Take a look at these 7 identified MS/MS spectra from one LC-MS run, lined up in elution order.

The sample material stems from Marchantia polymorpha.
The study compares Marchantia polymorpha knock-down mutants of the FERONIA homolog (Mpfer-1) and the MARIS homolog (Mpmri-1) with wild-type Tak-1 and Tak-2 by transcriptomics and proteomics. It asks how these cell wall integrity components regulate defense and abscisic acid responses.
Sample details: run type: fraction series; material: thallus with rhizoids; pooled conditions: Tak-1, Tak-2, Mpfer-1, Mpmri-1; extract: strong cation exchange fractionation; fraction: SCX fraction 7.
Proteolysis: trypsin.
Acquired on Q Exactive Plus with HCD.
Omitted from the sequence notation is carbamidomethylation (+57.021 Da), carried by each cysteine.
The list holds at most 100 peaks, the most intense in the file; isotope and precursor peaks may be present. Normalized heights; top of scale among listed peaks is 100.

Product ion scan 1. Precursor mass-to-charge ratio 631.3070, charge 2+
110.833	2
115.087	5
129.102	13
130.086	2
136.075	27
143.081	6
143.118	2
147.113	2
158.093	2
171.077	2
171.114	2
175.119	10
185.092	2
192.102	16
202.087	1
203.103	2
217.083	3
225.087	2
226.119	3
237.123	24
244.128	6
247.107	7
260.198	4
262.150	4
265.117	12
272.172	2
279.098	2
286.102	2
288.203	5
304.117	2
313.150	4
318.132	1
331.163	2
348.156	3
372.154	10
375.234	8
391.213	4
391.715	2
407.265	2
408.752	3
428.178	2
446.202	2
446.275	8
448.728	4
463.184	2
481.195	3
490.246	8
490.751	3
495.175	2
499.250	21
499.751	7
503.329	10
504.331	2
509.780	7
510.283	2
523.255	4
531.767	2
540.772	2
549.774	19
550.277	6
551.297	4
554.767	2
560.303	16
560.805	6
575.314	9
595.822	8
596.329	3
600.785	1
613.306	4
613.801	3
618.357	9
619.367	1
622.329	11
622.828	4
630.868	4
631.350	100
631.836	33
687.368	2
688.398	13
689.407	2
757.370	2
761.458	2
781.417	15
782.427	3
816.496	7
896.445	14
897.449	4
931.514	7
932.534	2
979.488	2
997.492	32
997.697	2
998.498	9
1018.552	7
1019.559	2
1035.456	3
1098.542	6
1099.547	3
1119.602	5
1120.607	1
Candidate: YTTDYDKLSR
Chance of being right: 99%
Other contenders: none found
Mods: none | Elemental formula: C55H84N14O20 | Calculated monoisotopic mass: 1260.5986 Da | Share of listed intensity explained: 43%
Fragment ions:
y1	175.119
y2	262.150
y3	375.234
y4	503.329
y5	618.357
y6	781.417
y6 2+	391.213
y7	896.445
y7 2+	448.728
y8	997.492
y8 2+	499.250
y9	1098.542
y9 2+	549.774
b2	265.117
b4	481.195
y1-NH3	158.093
y8-H2O	979.488
y8-H2O 2+	490.246
y9-H2O 2+	540.772
b2-H2O	247.107
b3-H2O	348.156
b4-H2O	463.184
a2	237.123
int(TT-H2O)	185.092
int(TT)	203.103
int(TD)	217.083
int(DY)	279.098
Imm-Y	136.075
y6 2+ iso1	391.715
y8-H2O 2+ iso1	490.751
y8 2+ iso1	499.751
y4 iso1	504.331
y9 2+ iso1	550.277
y6 iso1	782.427
y7 iso1	897.449
y8 iso1	998.498
y9 iso1	1099.547
Probably mixed in: AATSDKLEASLR (2+), giving b2 143.081, b3 244.128, y2 288.203, b4 331.163, y4 446.275, y5 575.314, b7 687.368, y6 688.398, y7 816.496, y8 931.514, y9 1018.552, y10 1119.602

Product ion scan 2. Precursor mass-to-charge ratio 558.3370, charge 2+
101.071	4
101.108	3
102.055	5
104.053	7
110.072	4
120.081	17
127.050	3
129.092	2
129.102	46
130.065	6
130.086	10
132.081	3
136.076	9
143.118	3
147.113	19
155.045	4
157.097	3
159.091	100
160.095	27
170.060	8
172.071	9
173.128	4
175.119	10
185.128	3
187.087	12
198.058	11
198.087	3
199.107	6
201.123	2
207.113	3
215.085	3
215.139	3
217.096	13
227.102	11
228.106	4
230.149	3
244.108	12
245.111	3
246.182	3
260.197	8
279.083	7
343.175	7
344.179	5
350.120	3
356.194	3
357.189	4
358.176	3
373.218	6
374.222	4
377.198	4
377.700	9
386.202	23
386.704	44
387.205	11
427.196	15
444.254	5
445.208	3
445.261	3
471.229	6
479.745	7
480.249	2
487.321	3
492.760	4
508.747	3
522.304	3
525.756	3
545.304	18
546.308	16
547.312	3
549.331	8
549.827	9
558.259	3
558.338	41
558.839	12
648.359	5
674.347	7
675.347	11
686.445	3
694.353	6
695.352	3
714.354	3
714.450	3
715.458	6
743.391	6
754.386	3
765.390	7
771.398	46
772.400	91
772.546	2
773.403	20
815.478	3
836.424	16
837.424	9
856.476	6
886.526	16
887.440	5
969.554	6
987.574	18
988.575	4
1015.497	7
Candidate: KTAEALEILK
Chance of being right: 90%
Other contenders: none found
Mods: none | Elemental formula: C50H90N12O16 | Calculated monoisotopic mass: 1114.6598 Da | Share of listed intensity explained: 22%
Fragment ions:
y1	147.113
y2	260.197
y6	686.445
y7	815.478
y8	886.526
y9	987.574
b2	230.149
b7	743.391
b8	856.476
b9	969.554
y1-H2O	129.102
y1-NH3	130.086
a1	101.108
precursor-H2O 2+	549.331
precursor-NH3 2+	549.827
precursor 2+	558.338
Imm-E	102.055
precursor 2+ iso1	558.839
y9 iso1	988.575
Probably mixed in: VGWPETAPTR (2+), giving b2 157.097, y1 175.119, b3 343.175, y3 373.218, y4 444.254, y5 545.304, y6 674.347, y7 771.398

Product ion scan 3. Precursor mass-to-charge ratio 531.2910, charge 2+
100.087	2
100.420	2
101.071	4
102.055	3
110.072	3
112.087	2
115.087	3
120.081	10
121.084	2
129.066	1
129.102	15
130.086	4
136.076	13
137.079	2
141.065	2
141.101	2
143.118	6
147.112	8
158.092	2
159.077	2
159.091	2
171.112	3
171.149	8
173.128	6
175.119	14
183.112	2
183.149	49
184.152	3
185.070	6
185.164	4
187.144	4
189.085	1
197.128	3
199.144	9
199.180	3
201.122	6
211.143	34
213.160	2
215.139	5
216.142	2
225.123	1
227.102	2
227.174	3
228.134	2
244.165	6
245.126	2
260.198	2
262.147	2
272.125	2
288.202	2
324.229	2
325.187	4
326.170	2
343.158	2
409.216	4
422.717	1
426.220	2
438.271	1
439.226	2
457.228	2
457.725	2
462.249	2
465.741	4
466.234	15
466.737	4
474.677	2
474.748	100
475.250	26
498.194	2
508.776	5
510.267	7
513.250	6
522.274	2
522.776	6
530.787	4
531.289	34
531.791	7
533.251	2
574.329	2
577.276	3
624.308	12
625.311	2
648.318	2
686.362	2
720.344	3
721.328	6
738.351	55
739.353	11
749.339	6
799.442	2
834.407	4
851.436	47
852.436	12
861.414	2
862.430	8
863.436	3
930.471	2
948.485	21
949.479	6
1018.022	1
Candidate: LPLNNTFSR
Chance of being right: 99%
Other contenders: none found
Mods: none | Elemental formula: C47H76N14O14 | Calculated monoisotopic mass: 1060.5665 Da | Share of listed intensity explained: 69%
Fragment ions:
y1	175.119
y2	262.147
y3	409.216
y4	510.267
y5	624.308
y6	738.351
y7	851.436
y7 2+	426.220
y8	948.485
y8 2+	474.748
b2	211.143
b3	324.229
b4	438.271
y1-NH3	158.092
y2-NH3	245.126
y6-H2O	720.344
y6-NH3	721.328
y7-NH3	834.407
y8-H2O	930.471
y8-H2O 2+	465.741
y8-NH3 2+	466.234
a2	183.149
precursor-NH3 2+	522.776
precursor 2+	531.289
int(LN)	228.134
int(PLN)	325.187
int(PLNN)	439.226
Imm-R-NH3	112.087
Imm-F	120.081
Imm-F iso1	121.084
a2 iso1	184.152
y8-NH3 2+ iso1	466.737
y8 2+ iso1	475.250
precursor 2+ iso1	531.791
y5 iso1	625.311
y6 iso1	739.353
y7 iso1	852.436

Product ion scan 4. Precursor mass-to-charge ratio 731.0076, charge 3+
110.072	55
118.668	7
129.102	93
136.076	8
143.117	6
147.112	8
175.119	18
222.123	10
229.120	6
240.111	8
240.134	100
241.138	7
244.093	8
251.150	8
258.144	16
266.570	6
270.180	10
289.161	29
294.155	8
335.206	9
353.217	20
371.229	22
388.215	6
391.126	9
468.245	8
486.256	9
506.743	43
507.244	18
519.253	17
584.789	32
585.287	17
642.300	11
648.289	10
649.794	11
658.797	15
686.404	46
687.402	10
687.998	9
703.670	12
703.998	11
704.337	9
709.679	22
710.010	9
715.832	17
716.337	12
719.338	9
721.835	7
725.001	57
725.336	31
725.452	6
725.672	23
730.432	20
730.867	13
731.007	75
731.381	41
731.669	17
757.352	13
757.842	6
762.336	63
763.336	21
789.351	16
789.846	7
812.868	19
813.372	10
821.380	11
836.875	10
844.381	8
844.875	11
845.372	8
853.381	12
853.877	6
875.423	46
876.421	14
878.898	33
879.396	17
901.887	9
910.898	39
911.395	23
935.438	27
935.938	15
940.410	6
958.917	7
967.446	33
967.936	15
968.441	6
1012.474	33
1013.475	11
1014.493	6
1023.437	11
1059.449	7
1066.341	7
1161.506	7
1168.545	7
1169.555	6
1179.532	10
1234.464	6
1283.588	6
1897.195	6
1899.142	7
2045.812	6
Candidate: EKIDQM[+15.9949]FDGVHINETENR
Chance of being right: 99%
Other contenders: none found
Mods: oxidation on M6 | Elemental formula: C91H143N27O34S | Calculated monoisotopic mass: 2190.0011 Da | Share of listed intensity explained: 71%
Fragment ions:
y1	175.119
y2	289.161
y4	519.253
y5	648.289
y6	762.336
y7	875.423
y8	1012.474
y8 2+	506.743
y10	1168.545
y10 2+	584.789
y11	1283.588
y11 2+	642.300
y12 2+	715.832
y13 2+	789.351
y14 2+	853.381
y15 2+	910.898
y16 2+	967.446
b2	258.144
b3	371.229
b4	486.256
b8	1023.437
b10	1179.532
b11 2+	658.797
b14 2+	836.875
y13-CH4SO 2+	757.352
y14-CH4SO 2+	821.380
y14-H2O 2+	844.381
y14-NH3 2+	844.875
y15-H2O 2+	901.887
y16-CH4SO 2+	935.438
y16-NH3 2+	958.917
b2-H2O	240.134
b3-H2O	353.217
b4-H2O	468.245
b10-H2O	1161.506
b11-H2O 2+	649.794
b15-NH3 2+	878.898
precursor-H2O 3+	725.001
precursor 3+	731.007
int(ID)	229.120
int(DQ)	244.093
int(HI)	251.150
int(GVH)	294.155
int(DQM[+15.9949])	391.126
Imm-H	110.072
b2-H2O iso1	241.138
y8 2+ iso1	507.244
y10 2+ iso1	585.287
y12 2+ iso1	716.337
precursor-H2O 3+ iso1	725.336
precursor-H2O 3+ iso2	725.672
y6 iso1	763.336
y13 2+ iso1	789.846
y14-NH3 2+ iso1	845.372
y14 2+ iso1	853.877
y7 iso1	876.421
b15-NH3 2+ iso1	879.396
y15 2+ iso1	911.395
y16-CH4SO 2+ iso1	935.938
y8 iso1	1013.475
y10 iso1	1169.555

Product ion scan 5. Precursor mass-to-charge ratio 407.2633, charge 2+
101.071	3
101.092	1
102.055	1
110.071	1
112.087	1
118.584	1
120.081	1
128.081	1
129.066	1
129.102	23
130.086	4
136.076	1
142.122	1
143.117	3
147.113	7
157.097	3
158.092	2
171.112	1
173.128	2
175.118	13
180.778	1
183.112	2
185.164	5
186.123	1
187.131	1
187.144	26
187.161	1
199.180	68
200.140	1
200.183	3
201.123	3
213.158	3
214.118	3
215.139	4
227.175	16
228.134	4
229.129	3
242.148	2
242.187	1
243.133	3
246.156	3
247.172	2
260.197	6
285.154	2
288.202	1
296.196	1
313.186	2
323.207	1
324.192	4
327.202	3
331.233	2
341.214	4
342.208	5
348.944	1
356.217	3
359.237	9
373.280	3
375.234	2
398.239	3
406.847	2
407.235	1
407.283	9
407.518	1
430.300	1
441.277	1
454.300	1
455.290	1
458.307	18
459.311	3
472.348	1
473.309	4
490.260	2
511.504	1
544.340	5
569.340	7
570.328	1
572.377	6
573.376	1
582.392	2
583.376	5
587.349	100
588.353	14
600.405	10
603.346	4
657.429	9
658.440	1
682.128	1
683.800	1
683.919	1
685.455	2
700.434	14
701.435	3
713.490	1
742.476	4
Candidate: LIEVLAR
Chance of being right: 99%
Other contenders: none found
Mods: none | Elemental formula: C37H68N10O10 | Calculated monoisotopic mass: 812.5120 Da | Share of listed intensity explained: 58%
Fragment ions:
y1	175.118
y2	246.156
y3	359.237
y4	458.307
y5	587.349
y6	700.434
b2	227.175
b3	356.217
b4	455.290
y1-NH3	158.092
y2-NH3	229.129
y4-NH3	441.277
y5-H2O	569.340
y5-NH3	570.328
a2	199.180
int(VL-CO)	185.164
int(VL)	213.158
int(IE-CO)	215.139
int(IE)	243.133
Imm-E	102.055
Imm-R-NH3	112.087
a2 iso1	200.183
y4 iso1	459.311
y5 iso1	588.353
y6 iso1	701.435
Probably mixed in: AGLVNVLK (2+), giving b2 129.066, y1 147.113, b3 242.148, y2 260.197, b4 341.214, y4 473.309, y5 572.377, y6 685.455, y7 742.476

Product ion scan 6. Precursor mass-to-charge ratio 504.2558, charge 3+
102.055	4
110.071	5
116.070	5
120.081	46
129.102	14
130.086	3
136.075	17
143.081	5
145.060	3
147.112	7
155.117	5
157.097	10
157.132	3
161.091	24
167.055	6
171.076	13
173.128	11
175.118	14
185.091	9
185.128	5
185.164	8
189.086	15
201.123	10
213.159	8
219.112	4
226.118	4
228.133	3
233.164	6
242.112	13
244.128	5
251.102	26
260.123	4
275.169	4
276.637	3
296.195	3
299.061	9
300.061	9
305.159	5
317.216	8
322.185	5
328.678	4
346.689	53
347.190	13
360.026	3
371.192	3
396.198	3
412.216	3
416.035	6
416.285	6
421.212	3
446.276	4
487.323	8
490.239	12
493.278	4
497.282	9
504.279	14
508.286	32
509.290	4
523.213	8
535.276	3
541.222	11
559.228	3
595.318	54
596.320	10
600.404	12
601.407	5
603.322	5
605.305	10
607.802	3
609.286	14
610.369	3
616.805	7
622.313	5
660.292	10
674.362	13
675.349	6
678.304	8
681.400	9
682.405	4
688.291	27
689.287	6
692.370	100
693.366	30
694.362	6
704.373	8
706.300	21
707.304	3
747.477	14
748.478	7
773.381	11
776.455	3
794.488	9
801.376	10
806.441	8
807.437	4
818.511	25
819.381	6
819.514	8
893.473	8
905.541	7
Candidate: EEDKGFIPSSVFR
Chance of being right: 99%
Other contenders: none found
Mods: none | Elemental formula: C68H103N17O22 | Calculated monoisotopic mass: 1509.7464 Da | Share of listed intensity explained: 45%
Fragment ions:
y1	175.118
y2	322.185
y4	508.286
y5	595.318
y6	692.370
y6 2+	346.689
b5	559.228
b6	706.300
b7	819.381
y2-NH3	305.159
y6-H2O	674.362
y6-NH3	675.349
b5-H2O	541.222
b6-H2O	688.291
b7-H2O	801.376
a1	102.055
a6	678.304
int(PS-CO)	157.097
int(PS)	185.091
int(DK)	244.128
int(PSSV)	371.192
int(KGFI)	446.276
Imm-F	120.081
y6 2+ iso1	347.190
y4 iso1	509.290
y5 iso1	596.320
b6 iso1	707.304
Probably mixed in: LSIAEFAAGK (2+), giving y1 147.112, b2 201.123, y3 275.169, y5 493.278, y6 622.313, y8 806.441, y9 893.473

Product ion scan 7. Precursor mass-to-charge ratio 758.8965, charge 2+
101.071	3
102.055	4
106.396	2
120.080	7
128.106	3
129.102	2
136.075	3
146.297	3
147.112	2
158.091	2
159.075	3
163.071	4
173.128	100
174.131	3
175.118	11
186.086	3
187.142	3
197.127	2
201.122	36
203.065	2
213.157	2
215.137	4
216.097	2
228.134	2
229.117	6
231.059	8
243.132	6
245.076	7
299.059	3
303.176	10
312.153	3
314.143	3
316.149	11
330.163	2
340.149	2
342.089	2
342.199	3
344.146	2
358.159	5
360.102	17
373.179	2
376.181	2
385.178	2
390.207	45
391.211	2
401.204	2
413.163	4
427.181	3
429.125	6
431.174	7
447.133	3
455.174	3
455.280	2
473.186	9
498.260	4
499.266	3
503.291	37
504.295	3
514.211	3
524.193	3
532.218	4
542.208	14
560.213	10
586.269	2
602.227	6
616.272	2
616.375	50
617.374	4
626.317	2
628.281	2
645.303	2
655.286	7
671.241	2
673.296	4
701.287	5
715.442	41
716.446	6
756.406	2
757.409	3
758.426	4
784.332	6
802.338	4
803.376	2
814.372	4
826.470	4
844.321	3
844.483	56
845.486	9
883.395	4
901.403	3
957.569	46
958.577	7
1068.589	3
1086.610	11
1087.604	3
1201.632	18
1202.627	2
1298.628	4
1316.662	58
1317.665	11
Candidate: SIDDELEVLLSQR
Chance of being right: 99%
Other contenders: none found
Mods: none | Elemental formula: C64H109N17O25 | Calculated monoisotopic mass: 1515.7781 Da | Share of listed intensity explained: 85%
Fragment ions:
y1	175.118
y2	303.176
y3	390.207
y4	503.291
y5	616.375
y6	715.442
y7	844.483
y8	957.569
y9	1086.610
y10	1201.632
y11	1316.662
b2	201.122
b3	316.149
b4	431.174
b5	560.213
b6	673.296
b7	802.338
b8	901.403
y1-NH3	158.091
y3-NH3	373.179
y7-H2O	826.470
y9-H2O	1068.589
b4-H2O	413.163
b5-H2O	542.208
b6-H2O	655.286
b7-H2O	784.332
b8-H2O	883.395
a2	173.128
a5	532.218
a6	645.303
int(DD-CO)	203.065
int(VL)	213.157
int(EL-CO)	215.137
int(SQ)	216.097
int(ID)	229.117
int(DD)	231.059
int(EL)	243.132
int(DE)	245.076
int(DEL-H2O)	340.149
int(DDE-H2O)	342.089
int(LEV)	342.199
int(IDD)	344.146
int(DEL)	358.159
int(DDE)	360.102
int(IDDE)	473.186
Imm-Q	101.071
Imm-E	102.055
a2 iso1	174.131
y3 iso1	391.211
y4 iso1	504.295
y5 iso1	617.374
y6 iso1	716.446
y7 iso1	845.486
y8 iso1	958.577
y9 iso1	1087.604
y10 iso1	1202.627
y11 iso1	1317.665